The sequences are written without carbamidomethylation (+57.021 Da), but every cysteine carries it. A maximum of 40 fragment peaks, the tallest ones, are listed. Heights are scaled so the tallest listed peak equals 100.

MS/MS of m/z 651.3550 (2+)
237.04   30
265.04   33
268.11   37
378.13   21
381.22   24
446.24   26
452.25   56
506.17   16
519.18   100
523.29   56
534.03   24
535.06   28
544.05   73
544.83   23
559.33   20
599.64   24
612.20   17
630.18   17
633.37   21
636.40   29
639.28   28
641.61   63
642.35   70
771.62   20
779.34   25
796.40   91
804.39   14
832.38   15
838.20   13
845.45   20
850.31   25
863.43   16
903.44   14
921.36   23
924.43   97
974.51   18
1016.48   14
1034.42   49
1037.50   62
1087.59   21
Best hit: TYIQCIAAISR[Label:13C(6)], probability 0.99
Modifications: a heavy SILAC label on R11
Chemical formula: C50[13C]6H94N16O17S
Calculated mass: 1300.6905 Da
Error: +3.8 ppm
Matched intensity: 65%
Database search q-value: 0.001
Protein match: Cullin-associated NEDD8-dissociated protein 1 (CAND1, Q86VP6)
Organism: Homo sapiens
Observed mass: 1300.695 Da
Order not fixed by the main ion series: T1-Y2, S10-R11
Interpreted peaks:
- y_9++, 519.18
- y_8, 924.43
- y_7, 796.40
- parent-H2O++, 642.35
- y_9, 1037.50
- y_5, 523.29
- y_4, 452.25
- b_9, 1034.42
- y_2, 268.11
- b_2, 265.04
- a_2, 237.04
- y_6, 636.40
- b_7, 850.31
- b_6, 779.34
- y_3, 381.22
- b_8, 921.36
- b_3, 378.13
- b_4, 506.17
- b_7-H2O, 832.38
- b_8-H2O, 903.44
- b_9-H2O, 1016.48

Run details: Sample: Homo sapiens. Sample details: strain: 293T; material: cell lysate; extract: streptavidin affinity purification. The protease here was trypsin. MS used: LTQ Orbitrap Velos. Fragment tolerance: 0.5 m/z.